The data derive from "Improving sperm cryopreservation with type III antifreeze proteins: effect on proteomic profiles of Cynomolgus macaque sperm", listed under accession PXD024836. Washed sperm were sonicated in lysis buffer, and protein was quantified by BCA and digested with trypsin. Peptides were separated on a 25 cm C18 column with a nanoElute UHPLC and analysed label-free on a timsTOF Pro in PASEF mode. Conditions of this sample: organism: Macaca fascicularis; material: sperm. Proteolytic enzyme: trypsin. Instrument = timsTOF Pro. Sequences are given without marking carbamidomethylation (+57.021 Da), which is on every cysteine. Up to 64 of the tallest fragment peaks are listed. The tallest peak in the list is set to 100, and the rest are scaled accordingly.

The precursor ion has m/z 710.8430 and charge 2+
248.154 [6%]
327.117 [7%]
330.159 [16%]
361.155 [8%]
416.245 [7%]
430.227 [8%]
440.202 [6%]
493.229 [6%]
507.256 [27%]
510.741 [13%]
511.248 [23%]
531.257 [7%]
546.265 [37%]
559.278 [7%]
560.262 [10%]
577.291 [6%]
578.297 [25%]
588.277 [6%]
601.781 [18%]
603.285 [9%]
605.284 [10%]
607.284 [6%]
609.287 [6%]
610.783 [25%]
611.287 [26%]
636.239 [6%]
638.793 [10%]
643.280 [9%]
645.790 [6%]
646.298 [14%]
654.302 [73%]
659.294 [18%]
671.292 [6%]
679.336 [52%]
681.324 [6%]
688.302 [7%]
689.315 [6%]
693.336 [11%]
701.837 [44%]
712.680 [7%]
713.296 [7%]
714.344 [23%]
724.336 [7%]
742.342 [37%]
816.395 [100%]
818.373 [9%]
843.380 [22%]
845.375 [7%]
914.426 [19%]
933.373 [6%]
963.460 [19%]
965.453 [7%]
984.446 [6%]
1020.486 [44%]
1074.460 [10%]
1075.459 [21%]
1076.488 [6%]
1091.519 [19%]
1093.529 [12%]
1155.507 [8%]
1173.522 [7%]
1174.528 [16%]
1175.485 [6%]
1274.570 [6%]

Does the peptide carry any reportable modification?
No, none to report.

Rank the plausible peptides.
LSEAGFHTACVTK (0.99)

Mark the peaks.
248.154 → y2
330.159 → b3
440.202 → b5-H2O
507.256 → y4
510.741 → y9^2+
546.265 → y10^2+
577.291 → a6
578.297 → y5
601.781 → y11-H2O^2+
605.284 → b6
610.783 → y11^2+
611.287 → y11^2+ M+1
645.790 → y12-NH3^2+
654.302 → y12^2+
679.336 → y6
701.837 → precursor-H2O^2+
714.344 → a7
724.336 → b7-H2O
742.342 → b7
816.395 → y7
843.380 → b8
914.426 → b9
963.460 → y8
1020.486 → y9
1074.460 → b10
1091.519 → y10
1155.507 → b11-H2O
1173.522 → b11
1274.570 → b12

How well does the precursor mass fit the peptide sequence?
Error in ppm: -7.2 (calculated m/z 710.8481).

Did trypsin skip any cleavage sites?
It has none.